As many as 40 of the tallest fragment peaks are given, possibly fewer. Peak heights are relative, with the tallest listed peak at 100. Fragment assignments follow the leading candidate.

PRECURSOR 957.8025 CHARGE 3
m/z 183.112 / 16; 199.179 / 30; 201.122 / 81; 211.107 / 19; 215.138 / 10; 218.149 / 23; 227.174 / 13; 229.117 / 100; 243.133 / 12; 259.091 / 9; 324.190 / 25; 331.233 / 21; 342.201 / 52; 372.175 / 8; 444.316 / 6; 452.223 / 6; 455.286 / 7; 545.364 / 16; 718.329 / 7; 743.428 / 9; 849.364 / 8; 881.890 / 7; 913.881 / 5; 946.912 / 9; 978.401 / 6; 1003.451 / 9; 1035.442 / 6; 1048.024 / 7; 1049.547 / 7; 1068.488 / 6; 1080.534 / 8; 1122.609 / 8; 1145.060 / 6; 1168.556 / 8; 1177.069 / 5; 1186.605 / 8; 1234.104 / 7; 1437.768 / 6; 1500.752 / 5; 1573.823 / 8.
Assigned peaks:
* 229.117 = b2
* 201.122 = a2
* 342.201 = b3
* 199.179 = int. LI-CO
* 324.190 = b3-H2O
* 218.149 = y2
* 331.233 = y3
* 211.107 = b2-H2O
* 545.364 = y5
* 227.174 = int. LI
* 243.133 = int. IE
* 215.138 = int. TI
* 259.091 = int. EE
* 743.428 = y7-CH4SO
* 1122.609 = y10-CH4SO
* 1186.605 = y10
* 372.175 = int. IEE
* 1573.823 = y14-CH4SO
* 1049.547 = y9
* 455.286 = b4
* 444.316 = y4
* 452.223 = int. VHSQ
Potential peptides:
- EVLIEESTSM[Oxidation]VHSQVHEIM[Oxidation]DTIIAK 90%
Modified residues: oxidation on M10 and oxidation on M19
Bonds covered: 9 of 24
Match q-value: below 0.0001
Source protein: Transcriptional regulator, TetR family (Fjoh_1265, A5FKH4)
Protein positions: 45-69
Order not shown by the fragments: E1-V2, E5-V15, E17-D20, A24-K25

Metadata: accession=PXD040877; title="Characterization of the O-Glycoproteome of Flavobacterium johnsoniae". The analysed material came from Flavobacterium johnsoniae UW101. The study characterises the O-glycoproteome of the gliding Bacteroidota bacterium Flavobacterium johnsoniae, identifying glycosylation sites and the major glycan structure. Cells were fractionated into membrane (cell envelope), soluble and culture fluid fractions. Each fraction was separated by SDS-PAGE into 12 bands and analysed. Experimental condition: strain: UW101; material: soluble fraction; extract: SDS-PAGE gel bands, trypsin digest. Cleaved with trypsin. Data were collected on Orbitrap Fusion Lumos.